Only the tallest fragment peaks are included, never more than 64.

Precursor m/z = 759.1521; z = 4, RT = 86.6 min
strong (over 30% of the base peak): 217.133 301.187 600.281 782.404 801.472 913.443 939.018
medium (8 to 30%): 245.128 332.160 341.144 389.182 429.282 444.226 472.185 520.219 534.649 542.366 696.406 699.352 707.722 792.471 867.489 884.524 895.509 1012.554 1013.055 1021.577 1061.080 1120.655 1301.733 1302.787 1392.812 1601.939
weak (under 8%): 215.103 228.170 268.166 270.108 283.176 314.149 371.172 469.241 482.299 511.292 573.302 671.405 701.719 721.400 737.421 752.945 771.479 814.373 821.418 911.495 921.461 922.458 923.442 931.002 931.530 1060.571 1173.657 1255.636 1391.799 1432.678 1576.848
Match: VDVKPGN[Deamidated]AMPFSGMPIGTIVHNVELKPGK
P(correct): 90%
Other contenders: none
Elemental formula: C136H221N35O39S2
Calculated mass: 3032.5827 Da
Precursor error: -1.1 ppm
Explained intensity: 80%
Backbone bonds with an ion: 16 of 28
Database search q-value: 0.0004
Protein: Large ribosomal subunit protein uL2 (rplB, A1B030)
Taxon: Paracoccus denitrificans
Precursor neutral mass: 3032.579 Da
Stretches of unproven order: V1-D2, V3-A8, G13-M14, G17-I19, N22-V23, P27-K29
Peak assignments: b2 = 215.103, internal-PF-CO = 217.133, internal-VK = 228.170, internal-PF = 245.128, internal-PIG = 268.166, internal-PGN[Deamidated] = 270.108, y3-H2O = 283.176, y3 = 301.187, internal-PFS-H2O = 314.149, internal-PFS = 332.160, internal-PGN[Deamidated]A = 341.144, internal-PFSG = 389.182, y4 = 429.282, internal-PGN[Deamidated]AM = 472.185, internal-PIGTI = 482.299, y9^2 = 511.292, internal-PFSGM = 520.219, y15^3 = 534.649, y5 = 542.366, y6 = 671.405, y13^2 = 696.406, y20^3 = 707.722, y14^2 = 752.945, b8 = 782.404, y15-H2O^2 = 792.471, y15^2 = 801.472, y8-NH3 = 867.489, y8 = 884.524, y17^2 = 895.509, b9 = 913.443, y18^2 = 939.018, y19^2 = 1012.554, y19^2 iso1 = 1013.055, y9 = 1021.577, y20^2 = 1061.080, y10 = 1120.655, y13 = 1391.799, y13 iso1 = 1392.812, y15 = 1601.939

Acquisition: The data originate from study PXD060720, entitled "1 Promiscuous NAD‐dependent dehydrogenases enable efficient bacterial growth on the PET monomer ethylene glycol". Biological source: Paracoccus denitrificans SD1. Digestion of the proteins employed trypsin. Spectra from Orbitrap Exploris 480, fragmentation method HCD.